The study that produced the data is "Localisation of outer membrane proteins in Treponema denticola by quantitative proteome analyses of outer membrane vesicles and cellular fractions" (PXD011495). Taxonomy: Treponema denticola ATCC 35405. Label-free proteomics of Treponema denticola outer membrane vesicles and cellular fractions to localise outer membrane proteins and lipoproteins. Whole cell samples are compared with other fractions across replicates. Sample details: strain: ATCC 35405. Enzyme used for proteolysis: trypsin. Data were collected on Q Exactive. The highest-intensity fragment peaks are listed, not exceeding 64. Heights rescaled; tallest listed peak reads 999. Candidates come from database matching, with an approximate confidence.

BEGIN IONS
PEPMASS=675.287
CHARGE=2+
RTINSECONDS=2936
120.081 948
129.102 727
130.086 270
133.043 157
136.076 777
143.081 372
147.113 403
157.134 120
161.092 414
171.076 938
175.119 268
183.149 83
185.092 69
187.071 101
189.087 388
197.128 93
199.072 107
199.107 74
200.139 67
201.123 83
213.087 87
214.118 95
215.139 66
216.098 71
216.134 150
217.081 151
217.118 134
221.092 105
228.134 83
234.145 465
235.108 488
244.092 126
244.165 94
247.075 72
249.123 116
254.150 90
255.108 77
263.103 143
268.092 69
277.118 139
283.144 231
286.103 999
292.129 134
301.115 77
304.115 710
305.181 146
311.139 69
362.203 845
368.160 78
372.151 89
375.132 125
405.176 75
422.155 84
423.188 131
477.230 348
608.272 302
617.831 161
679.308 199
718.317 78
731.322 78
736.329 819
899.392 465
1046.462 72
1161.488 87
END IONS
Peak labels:
120.081	imm(F)
129.102	y1-18
130.086	y1-17
136.076	imm(Y)
147.113	y1
161.092	a2
171.076	b2-18
189.087	b2
199.072	internal TD-18
216.098	internal GAS
216.134	y2-18
217.081	internal TD
217.118	y2-17
221.092	internal YG
234.145	y2
235.108	internal DF-28
244.092	internal DGA
247.075	internal MD
263.103	internal DF
283.144	internal FY-28
286.103	b3-18
292.129	internal YGA
304.115	b3
305.181	y3
311.139	internal FY
362.203	y4
368.160	internal FYG
375.132	internal GAMD
477.230	y5
608.272	y6
679.308	y7
718.317	y8-18
736.329	y8
899.392	y9
1046.462	y10
1161.488	y11
ID: STDFYGAMDGASK
ID confidence: 0.99
Mods: none; Molecular formula: C57H84N14O22S; Protein match: Flagellar biosynthesis protein FlhA (flhA, Q73RN3); Location: 183-195; Protein's organism: Treponema denticola; Order taken from the database: S1-T2